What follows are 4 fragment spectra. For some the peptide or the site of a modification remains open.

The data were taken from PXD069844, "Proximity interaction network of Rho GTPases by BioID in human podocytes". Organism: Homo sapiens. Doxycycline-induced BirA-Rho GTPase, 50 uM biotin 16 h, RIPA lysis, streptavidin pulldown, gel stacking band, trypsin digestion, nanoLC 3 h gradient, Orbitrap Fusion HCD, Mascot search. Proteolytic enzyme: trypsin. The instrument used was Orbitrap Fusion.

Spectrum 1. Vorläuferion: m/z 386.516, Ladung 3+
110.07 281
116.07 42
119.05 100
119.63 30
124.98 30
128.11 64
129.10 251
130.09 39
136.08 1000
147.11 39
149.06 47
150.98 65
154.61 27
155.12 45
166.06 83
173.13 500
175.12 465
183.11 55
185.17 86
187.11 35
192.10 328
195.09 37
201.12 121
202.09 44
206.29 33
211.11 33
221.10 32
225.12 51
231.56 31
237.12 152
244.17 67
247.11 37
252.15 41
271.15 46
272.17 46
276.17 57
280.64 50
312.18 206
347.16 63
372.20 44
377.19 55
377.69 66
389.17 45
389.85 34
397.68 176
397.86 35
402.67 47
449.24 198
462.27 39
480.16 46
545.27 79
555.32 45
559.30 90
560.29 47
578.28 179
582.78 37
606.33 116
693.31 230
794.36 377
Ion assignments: {"immonium H": 110.07, "immonium Y": 136.08, "internal-TV-CO": 173.13, "y(1)": 175.12, "internal-TV-H2O": 183.11, "internal-TV": 201.12, "y(3)^2+": 225.12, "a(2)": 237.12, "b(2)-H2O": 247.11, "y(4)-H2O^2+": 280.64, "y(2)": 312.18, "y(5)^2+": 347.16, "y(6)^2+": 397.68, "y(3)": 449.24, "y(4)": 578.28, "y(5)": 693.31, "y(6)": 794.36}
Likeliest peptide: YTVTDEHHR
Estimated confidence: 0.99
Alternative assignments: none
Modifications: none
Monoisotopic mass: 1156.5261 Da
Protein's organism: Homo sapiens
Observed mass: 1156.526 Da

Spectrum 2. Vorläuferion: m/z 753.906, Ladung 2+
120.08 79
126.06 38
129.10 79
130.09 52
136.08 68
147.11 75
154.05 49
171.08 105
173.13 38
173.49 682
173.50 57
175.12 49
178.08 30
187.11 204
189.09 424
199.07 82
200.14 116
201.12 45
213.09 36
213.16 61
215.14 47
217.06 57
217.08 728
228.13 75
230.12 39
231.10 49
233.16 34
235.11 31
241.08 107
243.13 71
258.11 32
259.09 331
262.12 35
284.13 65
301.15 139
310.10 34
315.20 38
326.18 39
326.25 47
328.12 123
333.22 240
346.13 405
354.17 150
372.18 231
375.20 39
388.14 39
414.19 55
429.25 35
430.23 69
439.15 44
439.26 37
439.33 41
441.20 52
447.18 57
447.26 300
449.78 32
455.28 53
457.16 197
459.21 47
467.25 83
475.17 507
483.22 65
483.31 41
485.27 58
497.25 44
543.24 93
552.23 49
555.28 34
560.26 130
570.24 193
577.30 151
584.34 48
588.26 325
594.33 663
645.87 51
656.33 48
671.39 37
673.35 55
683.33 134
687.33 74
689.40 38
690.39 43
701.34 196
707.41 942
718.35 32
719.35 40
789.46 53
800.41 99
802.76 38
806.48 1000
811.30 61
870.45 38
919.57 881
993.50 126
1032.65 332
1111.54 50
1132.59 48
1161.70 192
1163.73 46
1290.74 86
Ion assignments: {"immonium F": 120.08, "y(1)-H2O": 129.10, "y(1)-NH3": 130.09, "y(1)": 147.11, "a(2)": 189.09, "b(2)-H2O": 199.07, "internal-LV": 213.16, "internal-EL-CO": 215.14, "b(2)": 217.08, "internal-EE-CO": 231.10, "internal-EE-H2O": 241.08, "internal-EL": 243.13, "internal-EE": 259.09, "internal-FN": 262.12, "internal-NK(+58.01)": 301.15, "y(2)-H2O": 315.20, "internal-LLV": 326.25, "b(3)-H2O": 328.12, "y(2)": 333.22, "b(3)": 346.13, "internal-EEL-H2O": 354.17, "internal-EEL": 372.18, "internal-IFN": 375.20, "internal-EEE": 388.14, "y(3)-H2O": 429.25, "y(3)-NH3": 430.23, "internal-LLVI": 439.33, "y(3)": 447.26, "b(4)-H2O": 457.16, "b(4)": 475.17, "internal-EELL": 485.27, "a(5)": 560.26, "b(5)-H2O": 570.24, "y(4)-NH3": 577.30, "b(5)": 588.26, "y(4)": 594.33, "y(10)^2+": 645.87, "b(6)-H2O": 683.33, "y(5)-NH3": 690.39, "b(6)": 701.34, "y(5)": 707.41, "b(7)": 800.41, "y(6)": 806.48, "y(7)": 919.57, "y(8)": 1032.65, "y(9)": 1161.70, "y(10)": 1290.74}
Likeliest peptide: SEEELLVIFNK(+58.01)K
Estimated confidence: 0.75
Alternative assignments: none
Observed mass: 1505.797 Da

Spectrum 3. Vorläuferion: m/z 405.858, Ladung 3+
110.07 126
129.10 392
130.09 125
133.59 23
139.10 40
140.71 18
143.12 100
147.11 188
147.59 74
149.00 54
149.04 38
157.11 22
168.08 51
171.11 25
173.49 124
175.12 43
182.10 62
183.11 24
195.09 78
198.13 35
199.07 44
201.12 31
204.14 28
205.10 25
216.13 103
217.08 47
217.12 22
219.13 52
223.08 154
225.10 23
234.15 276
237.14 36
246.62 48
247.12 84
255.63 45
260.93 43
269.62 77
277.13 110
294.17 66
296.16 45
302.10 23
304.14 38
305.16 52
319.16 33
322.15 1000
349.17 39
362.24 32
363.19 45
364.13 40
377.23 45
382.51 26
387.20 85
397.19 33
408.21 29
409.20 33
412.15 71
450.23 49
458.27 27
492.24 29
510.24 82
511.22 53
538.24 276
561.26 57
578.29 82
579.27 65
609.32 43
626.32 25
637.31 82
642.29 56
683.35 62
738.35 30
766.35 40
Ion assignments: {"immonium H": 110.07, "y(1)-H2O": 129.10, "y(1)-NH3": 130.09, "y(1)": 147.11, "b(2)^2+": 147.59, "b(3)^2+": 205.10, "y(2)-H2O": 216.13, "y(2)-NH3": 217.12, "y(2)": 234.15, "b(4)^2+": 269.62, "b(2)": 294.17, "b(5)^2+": 319.16, "y(3)": 349.17, "b(3)": 409.20, "y(4)": 450.23, "a(4)": 510.24, "b(4)": 538.24, "y(5)-H2O": 561.26, "y(5)": 579.27, "a(5)": 609.32, "b(5)": 637.31, "b(6)": 766.35}
Likeliest peptide: RHS(+27.99)EVETDSK
Estimated confidence: 0.80
Alternative assignments: (+27.99)-RHSEVETDSK (prob. 0.05)
Protein's organism: Homo sapiens
Observed mass: 1214.552 Da

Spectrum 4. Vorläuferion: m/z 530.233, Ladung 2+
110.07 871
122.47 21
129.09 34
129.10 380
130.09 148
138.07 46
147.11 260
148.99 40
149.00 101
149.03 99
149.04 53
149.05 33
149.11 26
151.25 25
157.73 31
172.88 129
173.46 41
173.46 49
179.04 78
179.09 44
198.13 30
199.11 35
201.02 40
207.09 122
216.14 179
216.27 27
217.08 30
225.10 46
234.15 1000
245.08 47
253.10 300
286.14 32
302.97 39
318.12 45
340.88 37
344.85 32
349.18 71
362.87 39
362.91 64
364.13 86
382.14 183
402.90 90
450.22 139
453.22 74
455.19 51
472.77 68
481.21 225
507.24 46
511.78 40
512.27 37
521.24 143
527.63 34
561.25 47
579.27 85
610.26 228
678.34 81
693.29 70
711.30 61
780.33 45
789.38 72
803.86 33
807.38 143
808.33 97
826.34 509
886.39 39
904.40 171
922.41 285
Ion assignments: {"immonium H": 110.07, "y(1)-H2O": 129.10, "y(1)-NH3": 130.09, "y(1)": 147.11, "y(2)-H2O": 216.14, "internal-TD": 217.08, "a(2)": 225.10, "y(2)": 234.15, "internal-S(+27.99)E": 245.08, "b(2)": 253.10, "y(3)": 349.18, "b(3)-H2O": 364.13, "b(3)": 382.14, "y(4)": 450.22, "a(4)": 453.22, "b(4)": 481.21, "precursor-H2O^2+": 521.24, "y(5)": 579.27, "b(5)": 610.26, "y(6)": 678.34, "b(6)-H2O": 693.29, "b(6)": 711.30, "y(7)-H2O": 789.38, "y(7)": 807.38, "b(7)-H2O": 808.33, "b(7)": 826.34, "y(8)-H2O": 904.40, "y(8)": 922.41}
Likeliest peptide: HS(+27.99)EVETDSK
Estimated confidence: 0.90
Alternative assignments: none
Modifications: formylation on S2
Monoisotopic mass: 1058.4516 Da
Protein's organism: Homo sapiens
Observed mass: 1058.451 Da